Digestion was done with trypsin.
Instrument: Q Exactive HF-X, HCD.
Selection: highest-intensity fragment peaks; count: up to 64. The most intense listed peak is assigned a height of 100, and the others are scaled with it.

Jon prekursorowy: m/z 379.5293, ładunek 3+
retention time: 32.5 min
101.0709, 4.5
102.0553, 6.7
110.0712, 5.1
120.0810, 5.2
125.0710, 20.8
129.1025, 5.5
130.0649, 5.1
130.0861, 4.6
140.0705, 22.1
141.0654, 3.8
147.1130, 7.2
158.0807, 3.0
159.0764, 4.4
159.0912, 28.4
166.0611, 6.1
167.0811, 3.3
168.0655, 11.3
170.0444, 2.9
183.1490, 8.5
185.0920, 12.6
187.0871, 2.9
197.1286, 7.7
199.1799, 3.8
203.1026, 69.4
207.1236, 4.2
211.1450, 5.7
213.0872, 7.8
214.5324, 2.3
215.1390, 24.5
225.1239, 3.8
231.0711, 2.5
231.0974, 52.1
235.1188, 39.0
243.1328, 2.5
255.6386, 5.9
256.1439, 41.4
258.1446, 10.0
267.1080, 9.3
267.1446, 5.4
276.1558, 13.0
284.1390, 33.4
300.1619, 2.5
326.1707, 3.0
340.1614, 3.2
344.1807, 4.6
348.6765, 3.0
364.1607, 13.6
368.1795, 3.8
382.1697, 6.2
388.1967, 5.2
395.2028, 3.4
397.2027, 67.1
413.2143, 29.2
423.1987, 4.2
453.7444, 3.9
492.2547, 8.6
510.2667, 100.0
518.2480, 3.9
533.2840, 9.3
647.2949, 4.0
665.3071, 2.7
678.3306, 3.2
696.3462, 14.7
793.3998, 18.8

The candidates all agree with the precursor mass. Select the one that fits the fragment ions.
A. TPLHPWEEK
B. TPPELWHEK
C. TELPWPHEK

Result: C, TELPWPHEK. Number of matched b and y ions: 3 for A, 3 for B and 12 for C.

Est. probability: 99%
Fragment assignments: imm E 102.0553, imm H 110.0712, y1-H2O 129.1025, y1-NH3 130.0861, y1 147.1130, imm W 159.0912, int. LP-CO 183.1490, a2 203.1026, int. PH-CO 207.1236, int. LP 211.1450, b2-H2O 213.0872, int. EL-CO 215.1390, int. EL-H2O 225.1239, b2 231.0974, int. PH 235.1188, int. EL 243.1328, y4(2+) 255.6386, int. PW-CO 256.1439, y2-H2O 258.1446, int. HE 267.1080, y2 276.1558, int. PW 284.1390, b3-H2O 326.1707, y5-NH3(2+) 340.1614, b3 344.1807, y5(2+) 348.6765, int. PHE 364.1607, y6-H2O(2+) 388.1967, y3-H2O 395.2028, y6(2+) 397.2027, y3 413.2143, y7(2+) 453.7444, y4-H2O 492.2547, y4 510.2667, int. PWPH 518.2480, int. PWPHE 647.2949, y5-H2O 678.3306, y5 696.3462, y6 793.3998